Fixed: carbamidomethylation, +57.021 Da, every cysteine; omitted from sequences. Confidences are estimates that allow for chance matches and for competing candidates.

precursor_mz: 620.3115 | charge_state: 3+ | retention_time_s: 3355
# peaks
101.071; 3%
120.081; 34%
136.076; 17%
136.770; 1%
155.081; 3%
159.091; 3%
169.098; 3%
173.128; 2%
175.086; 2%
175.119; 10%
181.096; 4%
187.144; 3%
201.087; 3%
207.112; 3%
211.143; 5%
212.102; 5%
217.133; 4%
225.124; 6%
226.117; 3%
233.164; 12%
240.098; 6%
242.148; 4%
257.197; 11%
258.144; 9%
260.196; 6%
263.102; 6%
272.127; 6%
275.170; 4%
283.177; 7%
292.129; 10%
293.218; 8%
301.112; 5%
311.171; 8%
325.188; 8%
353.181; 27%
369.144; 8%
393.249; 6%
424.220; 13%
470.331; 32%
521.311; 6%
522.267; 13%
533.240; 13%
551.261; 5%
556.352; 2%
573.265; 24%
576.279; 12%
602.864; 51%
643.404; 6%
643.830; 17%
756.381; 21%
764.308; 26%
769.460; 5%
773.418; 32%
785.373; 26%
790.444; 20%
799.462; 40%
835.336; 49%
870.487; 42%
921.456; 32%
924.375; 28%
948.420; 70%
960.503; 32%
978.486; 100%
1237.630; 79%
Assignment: PGGVFDPLKLASEDEER (0.99)
Modified residues: none
Chemical formula: C81H127N21O29
Calculated mass: 1857.9109 Da
Mass error: +1.0 ppm
Bond coverage: 8 of 16
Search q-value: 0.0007
Organism: Chlamydomonas reinhardtii
Neutral mass: 1857.913 Da
Peptide ends: one end was not made by the enzyme
Stretches of unproven order: P1-G2, F5-D6, P7-K9, S12-E16
Peak labels: 120.081 = immonium F, 155.081 = b2, 175.119 = y1, 212.102 = b3, 283.177 = a4, 311.171 = b4, 573.265 = b6, 643.830 = y11++, 764.308 = y6, 835.336 = y7, 948.420 = y8

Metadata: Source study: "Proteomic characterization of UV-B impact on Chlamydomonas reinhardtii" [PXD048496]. The biological source of the sample is Chlamydomonas reinhardtii. Recorded for this sample: material: cells, membrane-enriched pellet; treatment: control (UV-B blocked); time: 16 h; medium: High Salt Medium. Cleaved with trypsin. The experiment used Q Exactive HF as its mass spectrometer.